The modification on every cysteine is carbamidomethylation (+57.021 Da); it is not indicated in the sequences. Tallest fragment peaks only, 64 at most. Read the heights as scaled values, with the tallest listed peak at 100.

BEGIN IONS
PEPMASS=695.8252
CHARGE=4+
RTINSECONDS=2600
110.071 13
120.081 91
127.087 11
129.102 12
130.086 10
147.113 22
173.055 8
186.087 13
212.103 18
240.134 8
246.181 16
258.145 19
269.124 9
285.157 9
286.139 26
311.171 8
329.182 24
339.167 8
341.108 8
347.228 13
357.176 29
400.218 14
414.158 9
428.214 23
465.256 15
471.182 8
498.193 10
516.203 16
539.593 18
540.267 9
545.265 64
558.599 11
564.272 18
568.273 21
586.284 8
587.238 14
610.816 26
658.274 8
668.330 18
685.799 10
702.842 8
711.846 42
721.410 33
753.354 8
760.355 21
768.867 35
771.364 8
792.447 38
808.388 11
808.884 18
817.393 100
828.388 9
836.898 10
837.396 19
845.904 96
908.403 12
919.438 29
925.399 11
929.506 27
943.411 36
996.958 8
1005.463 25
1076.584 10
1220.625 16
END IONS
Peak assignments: 110.07 = imm H; 120.08 = imm F; 129.10 = y1-H2O; 130.09 = y1-NH3; 147.11 = y1; 173.06 = b2; 186.09 = GQ internal; 212.10 = PN internal; 246.18 = y2; 258.15 = a3; 269.12 = GPN internal; 286.14 = b3; 329.18 = a4; 339.17 = b4-H2O; 347.23 = y3; 357.18 = b4; 400.22 = a5; 428.21 = b5; 465.26 = y9++; 471.18 = PNSDG internal; 545.27 = y16+++; 564.27 = y17+++; 568.27 = b7-H2O; 586.28 = b7; 610.82 = y12++; 668.33 = y13++; 702.84 = y14-H2O++; 711.85 = y14++; 721.41 = y7; 753.35 = b9-H2O; 760.36 = y15-NH3++; 768.87 = y15++; 771.36 = b9; 792.45 = y8; 808.39 = y16-H2O++; 808.88 = y16-NH3++; 817.39 = y16++; 828.39 = b10; 836.90 = y17-H2O++; 837.40 = y17-NH3++; 845.90 = y17++; 919.44 = y18++; 925.40 = b11-H2O; 929.51 = y9; 943.41 = b11; 996.96 = y20-NH3++; 1005.46 = y20++; 1220.63 = y12
Best hit: N(deam)GLAAGTGQGDFGPNSDGSFHASSSLTVK
Probability: 99%
Other candidates: none close
Modified residues: deamidation on N1; Elemental formula: C117H178N34O45; Monoisotopic mass: 2779.2685 Da; Error: +1.1 ppm; Explained intensity: 87%; Bonds covered: 20 of 28; From protein: IgG receptor FcRn large subunit p51 (FCGRT, P55899); Stretches of unproven order: N1-G2, G6-T7, G8-Q9, G18-F20, S23-L26

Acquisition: Sampled organism(s): Homo sapiens. Digestion was done with trypsin. Dissociation method: HCD.